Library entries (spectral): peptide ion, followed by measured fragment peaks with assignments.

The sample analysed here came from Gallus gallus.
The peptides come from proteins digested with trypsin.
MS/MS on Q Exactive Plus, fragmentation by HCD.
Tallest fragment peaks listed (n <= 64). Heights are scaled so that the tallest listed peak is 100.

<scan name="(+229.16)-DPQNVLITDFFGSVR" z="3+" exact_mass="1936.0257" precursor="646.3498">
<ms2>
<Peak mz="120.081" y="19" assignment="Imm-F"/>
<Peak mz="158.093" y="5" assignment="y1-NH3+"/>
<Peak mz="160.398" y="5"/>
<Peak mz="175.118" y="10" assignment="y1+"/>
<Peak mz="199.181" y="6"/>
<Peak mz="210.642" y="6"/>
<Peak mz="218.608" y="7"/>
<Peak mz="230.169" y="33" assignment="intact tag"/>
<Peak mz="257.161" y="6" assignment="y2-NH3+"/>
<Peak mz="323.133" y="12"/>
<Peak mz="325.160" y="6"/>
<Peak mz="334.165" y="8"/>
<Peak mz="342.679" y="29"/>
<Peak mz="345.196" y="37" assignment="b1+"/>
<Peak mz="376.276" y="10"/>
<Peak mz="378.210" y="8"/>
<Peak mz="385.659" y="6"/>
<Peak mz="391.198" y="7" assignment="internal FGSV"/>
<Peak mz="392.213" y="8"/>
<Peak mz="401.209" y="6" assignment="y4-NH3+"/>
<Peak mz="418.240" y="10" assignment="y4+"/>
<Peak mz="459.273" y="9"/>
<Peak mz="489.363" y="7"/>
<Peak mz="565.308" y="15" assignment="y5+"/>
<Peak mz="570.305" y="37" assignment="b3+"/>
<Peak mz="577.208" y="7"/>
<Peak mz="614.410" y="10"/>
<Peak mz="633.839" y="9"/>
<Peak mz="656.350" y="9" assignment="a4+"/>
<Peak mz="684.349" y="100" assignment="b4+"/>
<Peak mz="712.374" y="43" assignment="y6+"/>
<Peak mz="755.418" y="12" assignment="a5+"/>
<Peak mz="783.418" y="51" assignment="b5+"/>
<Peak mz="827.392" y="20" assignment="y7+"/>
<Peak mz="833.517" y="7"/>
<Peak mz="896.495" y="22" assignment="b6+"/>
<Peak mz="898.074" y="6"/>
<Peak mz="928.448" y="49" assignment="y8+"/>
<Peak mz="960.099" y="6"/>
<Peak mz="1041.524" y="34" assignment="y9+"/>
<Peak mz="1042.514" y="16"/>
<Peak mz="1116.464" y="6"/>
<Peak mz="1154.609" y="16" assignment="y10+"/>
</ms2>
</scan>
P(correct): 99%

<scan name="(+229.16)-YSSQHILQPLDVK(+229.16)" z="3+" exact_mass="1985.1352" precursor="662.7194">
<ms2>
<Peak mz="101.071" y="8" assignment="Imm-Q"/>
<Peak mz="110.071" y="100" assignment="Imm-H"/>
<Peak mz="120.081" y="6"/>
<Peak mz="124.087" y="5"/>
<Peak mz="136.076" y="5" assignment="Imm-Y"/>
<Peak mz="158.092" y="5"/>
<Peak mz="175.118" y="16"/>
<Peak mz="178.053" y="5"/>
<Peak mz="183.149" y="6"/>
<Peak mz="188.159" y="4"/>
<Peak mz="230.170" y="41" assignment="intact tag"/>
<Peak mz="301.244" y="5"/>
<Peak mz="315.260" y="3"/>
<Peak mz="326.170" y="5" assignment="internal PLD"/>
<Peak mz="329.237" y="7"/>
<Peak mz="343.251" y="8"/>
<Peak mz="376.274" y="27" assignment="y1+"/>
<Peak mz="393.235" y="3" assignment="b1+"/>
<Peak mz="400.755" y="6" assignment="y5++"/>
<Peak mz="402.713" y="19"/>
<Peak mz="407.702" y="4" assignment="b5-H2O++"/>
<Peak mz="416.262" y="8"/>
<Peak mz="416.710" y="88" assignment="b5++"/>
<Peak mz="417.265" y="10"/>
<Peak mz="442.247" y="5"/>
<Peak mz="444.286" y="3"/>
<Peak mz="455.782" y="4" assignment="y6-H2O++"/>
<Peak mz="459.254" y="9"/>
<Peak mz="470.756" y="9"/>
<Peak mz="473.253" y="26" assignment="b6++"/>
<Peak mz="475.343" y="33" assignment="y2+"/>
<Peak mz="527.805" y="3"/>
<Peak mz="529.322" y="4"/>
<Peak mz="529.795" y="9" assignment="b7++"/>
<Peak mz="538.306" y="4"/>
<Peak mz="567.293" y="6" assignment="b3+"/>
<Peak mz="584.326" y="5"/>
<Peak mz="590.370" y="16" assignment="y3+"/>
<Peak mz="591.363" y="4"/>
<Peak mz="645.362" y="11"/>
<Peak mz="653.869" y="6"/>
<Peak mz="667.358" y="7" assignment="a4+"/>
<Peak mz="677.349" y="4" assignment="b4-H2O+"/>
<Peak mz="692.400" y="3"/>
<Peak mz="693.400" y="4"/>
<Peak mz="695.354" y="73" assignment="b4+"/>
<Peak mz="703.461" y="8" assignment="y4+"/>
<Peak mz="732.412" y="3"/>
<Peak mz="786.421" y="4"/>
<Peak mz="800.505" y="47" assignment="y5+"/>
<Peak mz="804.419" y="6" assignment="a5+"/>
<Peak mz="832.411" y="22" assignment="b5+"/>
<Peak mz="906.502" y="3"/>
<Peak mz="907.497" y="9"/>
<Peak mz="911.538" y="11" assignment="y6-NH3+"/>
<Peak mz="928.560" y="3" assignment="y6+"/>
<Peak mz="994.520" y="4"/>
<Peak mz="995.519" y="8"/>
<Peak mz="1036.563" y="5"/>
<Peak mz="1041.656" y="9" assignment="y7+"/>
<Peak mz="1149.604" y="4"/>
<Peak mz="1151.624" y="4"/>
<Peak mz="1165.622" y="9"/>
<Peak mz="1166.626" y="16"/>
</ms2>
</scan>
P(correct): 99%

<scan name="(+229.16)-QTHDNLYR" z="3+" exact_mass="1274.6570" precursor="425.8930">
<ms2>
<Peak mz="110.072" y="100" assignment="Imm-H"/>
<Peak mz="111.056" y="7"/>
<Peak mz="112.087" y="8" assignment="Imm-R-NH3"/>
<Peak mz="115.087" y="3"/>
<Peak mz="116.071" y="5"/>
<Peak mz="136.076" y="14" assignment="Imm-Y"/>
<Peak mz="158.092" y="11" assignment="y1-NH3+"/>
<Peak mz="166.114" y="3"/>
<Peak mz="175.119" y="37" assignment="y1+"/>
<Peak mz="198.626" y="4"/>
<Peak mz="206.092" y="4"/>
<Peak mz="230.078" y="7" assignment="internal DN"/>
<Peak mz="230.170" y="31" assignment="intact tag"/>
<Peak mz="247.198" y="6"/>
<Peak mz="248.181" y="7"/>
<Peak mz="249.159" y="3"/>
<Peak mz="253.091" y="3" assignment="internal HD"/>
<Peak mz="254.147" y="3"/>
<Peak mz="262.661" y="10"/>
<Peak mz="275.669" y="9"/>
<Peak mz="276.660" y="4"/>
<Peak mz="284.173" y="3"/>
<Peak mz="284.674" y="47"/>
<Peak mz="298.672" y="8" assignment="b3++"/>
<Peak mz="301.209" y="5"/>
<Peak mz="320.192" y="5"/>
<Peak mz="321.156" y="9" assignment="y2-NH3+"/>
<Peak mz="330.234" y="8" assignment="a1+"/>
<Peak mz="338.181" y="11" assignment="y2+"/>
<Peak mz="343.161" y="4" assignment="internal DNL"/>
<Peak mz="350.720" y="3"/>
<Peak mz="356.184" y="18" assignment="b4++"/>
<Peak mz="358.230" y="26" assignment="b1+"/>
<Peak mz="365.237" y="3"/>
<Peak mz="370.736" y="3"/>
<Peak mz="371.739" y="9"/>
<Peak mz="376.276" y="7"/>
<Peak mz="385.720" y="4"/>
<Peak mz="390.696" y="4"/>
<Peak mz="393.245" y="41"/>
<Peak mz="397.256" y="3"/>
<Peak mz="399.209" y="5"/>
<Peak mz="409.199" y="4" assignment="y6++"/>
<Peak mz="413.206" y="13" assignment="b5++"/>
<Peak mz="415.246" y="7"/>
<Peak mz="420.215" y="5" assignment="precursor-NH3+++"/>
<Peak mz="431.282" y="9" assignment="a2+"/>
<Peak mz="434.240" y="3" assignment="y3-NH3+"/>
<Peak mz="441.268" y="11" assignment="b2-H2O+"/>
<Peak mz="451.265" y="9" assignment="y3+"/>
<Peak mz="459.277" y="31" assignment="b2+"/>
<Peak mz="461.250" y="3"/>
<Peak mz="487.308" y="3"/>
<Peak mz="504.333" y="4"/>
<Peak mz="548.283" y="4" assignment="y4-NH3+"/>
<Peak mz="558.812" y="4"/>
<Peak mz="559.317" y="6"/>
<Peak mz="559.811" y="5"/>
<Peak mz="565.310" y="25" assignment="y4+"/>
<Peak mz="628.356" y="3"/>
<Peak mz="629.361" y="3"/>
<Peak mz="680.336" y="29" assignment="y5+"/>
<Peak mz="691.306" y="4"/>
<Peak mz="692.384" y="4"/>
</ms2>
</scan>
P(correct): 99%